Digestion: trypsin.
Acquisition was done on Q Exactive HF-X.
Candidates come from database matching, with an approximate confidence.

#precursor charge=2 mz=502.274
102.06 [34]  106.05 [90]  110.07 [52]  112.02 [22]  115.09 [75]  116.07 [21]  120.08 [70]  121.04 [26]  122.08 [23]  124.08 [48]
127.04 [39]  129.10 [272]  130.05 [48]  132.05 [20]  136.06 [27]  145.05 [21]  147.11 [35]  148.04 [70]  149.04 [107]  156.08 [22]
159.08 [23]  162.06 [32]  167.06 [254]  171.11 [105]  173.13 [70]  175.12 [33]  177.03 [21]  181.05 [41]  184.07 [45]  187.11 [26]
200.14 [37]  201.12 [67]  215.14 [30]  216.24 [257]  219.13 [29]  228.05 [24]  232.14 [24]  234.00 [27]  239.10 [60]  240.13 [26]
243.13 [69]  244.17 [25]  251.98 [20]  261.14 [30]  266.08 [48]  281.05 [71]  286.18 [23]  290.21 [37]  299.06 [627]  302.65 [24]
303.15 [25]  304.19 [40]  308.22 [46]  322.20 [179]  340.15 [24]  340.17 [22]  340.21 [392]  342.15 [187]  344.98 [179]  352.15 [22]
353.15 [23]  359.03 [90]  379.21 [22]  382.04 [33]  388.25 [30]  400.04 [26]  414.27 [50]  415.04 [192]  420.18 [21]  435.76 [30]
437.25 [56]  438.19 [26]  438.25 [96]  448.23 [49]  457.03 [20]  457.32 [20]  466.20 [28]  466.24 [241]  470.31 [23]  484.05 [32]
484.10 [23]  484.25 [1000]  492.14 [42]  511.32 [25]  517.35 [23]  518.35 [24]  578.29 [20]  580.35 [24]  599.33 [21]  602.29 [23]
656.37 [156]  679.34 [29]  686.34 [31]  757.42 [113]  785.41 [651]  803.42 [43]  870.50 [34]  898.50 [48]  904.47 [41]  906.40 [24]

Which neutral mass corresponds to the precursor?
1002.533 Da, from (m/z − 1.00728) × 2.

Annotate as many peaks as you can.
imm(E) 102.06
y1 106.05
a2 173.13
b2 201.12
y2 219.13
b4 470.31
b6 656.37
a7 757.42
b7 785.41
y7 803.42
a8 870.50
b8 898.50
y8 904.47

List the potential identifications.
VTIRADEIS (98%)

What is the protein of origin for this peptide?
ATP synthase subunit alpha, chloroplastic (atpA, P56757), residues 2 to 10.